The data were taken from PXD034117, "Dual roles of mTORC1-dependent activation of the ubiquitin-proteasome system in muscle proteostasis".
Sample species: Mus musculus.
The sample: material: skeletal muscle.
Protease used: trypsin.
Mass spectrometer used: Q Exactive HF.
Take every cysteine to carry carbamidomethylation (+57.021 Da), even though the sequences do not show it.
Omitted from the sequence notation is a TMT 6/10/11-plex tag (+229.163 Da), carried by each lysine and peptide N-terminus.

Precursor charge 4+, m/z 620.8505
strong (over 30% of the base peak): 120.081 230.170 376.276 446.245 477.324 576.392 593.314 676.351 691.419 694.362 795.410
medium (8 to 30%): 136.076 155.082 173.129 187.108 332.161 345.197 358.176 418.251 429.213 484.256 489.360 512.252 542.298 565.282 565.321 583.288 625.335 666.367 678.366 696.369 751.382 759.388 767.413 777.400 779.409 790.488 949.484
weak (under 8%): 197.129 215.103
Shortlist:
  DTFTTPGPPYALTVVDVTK (confidence 0.99)
PTMs: only the fixed ones; Calculated mass: 2479.3616 Da; Precursor error: +4.6 ppm
Fragment annotation: 376.276 is y1, 477.324 is y2, 576.392 is y3, 691.419 is y4, 790.488 is y5, 345.197 is b1, 446.245 is b2, 593.314 is b3, 694.362 is b4, 795.410 is b5, 949.484 is b7, 676.351 is b4-H2O, 777.400 is b5-H2O, 418.251 is a2, 565.321 is a3, 666.367 is a4, 767.413 is a5, 155.082 is int PG, 187.108 is int VD-CO, 215.103 is int VD, 332.161 is int PYA, 358.176 is int PPY, 429.213 is int PPYA, 512.252 is int PGPPY, 542.298 is int PPYAL, 583.288 is int PGPPYA, 120.081 is imm. F, 136.076 is imm. Y, 230.170 is intact tag